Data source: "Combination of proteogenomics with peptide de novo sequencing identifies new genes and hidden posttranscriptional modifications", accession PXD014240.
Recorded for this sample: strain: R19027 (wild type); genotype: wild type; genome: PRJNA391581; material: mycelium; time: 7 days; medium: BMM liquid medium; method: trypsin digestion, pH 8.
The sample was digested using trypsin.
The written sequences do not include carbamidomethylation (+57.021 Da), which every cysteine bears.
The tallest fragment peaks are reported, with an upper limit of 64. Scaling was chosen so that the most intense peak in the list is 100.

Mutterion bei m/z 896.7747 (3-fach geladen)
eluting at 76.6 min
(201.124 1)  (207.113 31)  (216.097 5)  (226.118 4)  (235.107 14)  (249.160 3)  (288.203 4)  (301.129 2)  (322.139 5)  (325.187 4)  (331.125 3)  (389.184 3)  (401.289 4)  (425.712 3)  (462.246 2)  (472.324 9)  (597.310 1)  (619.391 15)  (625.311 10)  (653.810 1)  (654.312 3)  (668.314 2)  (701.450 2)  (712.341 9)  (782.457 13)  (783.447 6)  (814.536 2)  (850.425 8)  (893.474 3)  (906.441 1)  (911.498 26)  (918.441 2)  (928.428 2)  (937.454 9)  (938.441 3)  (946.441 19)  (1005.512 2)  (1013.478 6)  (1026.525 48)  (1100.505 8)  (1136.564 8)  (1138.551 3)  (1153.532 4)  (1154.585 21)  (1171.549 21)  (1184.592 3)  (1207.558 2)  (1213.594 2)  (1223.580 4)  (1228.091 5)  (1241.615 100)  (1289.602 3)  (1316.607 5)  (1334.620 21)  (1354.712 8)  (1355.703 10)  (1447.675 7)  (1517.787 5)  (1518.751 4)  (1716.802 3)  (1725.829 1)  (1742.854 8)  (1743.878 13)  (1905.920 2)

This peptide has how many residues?
22 residues.

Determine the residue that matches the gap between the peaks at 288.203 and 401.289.
The match is leucine or isoleucine (L/I): gap 113.086, residue mass 113.084.

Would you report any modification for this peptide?
Negative.

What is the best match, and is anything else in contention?
SFSPVQHYPQYISQDEYFALLR
Confidence: 99%

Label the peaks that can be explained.
- 1241.615: y10
- 1026.525: y8
- 207.113: a2
- 911.498: y7
- 1154.585: y9
- 1334.620: b11
- 1171.549: b10
- 946.441: b8
- 619.391: y5
- 235.107: b2
- 782.457: y6
- 625.311: PVQHY internal
- 472.324: y4
- 1742.854: y14
- 1354.712: y11
- 1136.564: y9-18
- 1013.478: y16-17^2
- 322.139: b3
- 216.097: SQ internal
- 1316.607: b11-18
- 288.203: y2
- 401.289: y3
- 325.187: PVQ internal
- 1153.532: b10-18
- 226.118: PQ internal
- 389.184: YPQ internal
- 331.125: SQD internal
- 918.441: a8
- 928.428: b8-18
- 1905.920: y15
- 301.129: HY internal
- 462.246: PVQH internal
- 201.124: IS internal
- 1725.829: y14-17

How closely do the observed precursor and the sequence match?
Using the theoretical m/z of 896.7746, one obtains an error of +0.1 ppm.

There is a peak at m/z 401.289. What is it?
What appears at m/z 401.289 is y3, namely the last 3 residues (LLR), charge 1+.

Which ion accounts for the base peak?
The peak at m/z 1241.615 is assigned to y10, which represents the last 10 residues (SQDEYFALLR), charge 1+.

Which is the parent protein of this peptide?
Trehalose-6-phosphate phosphatase (SMACR_07606, A0A8S9A197), residues 569 to 590.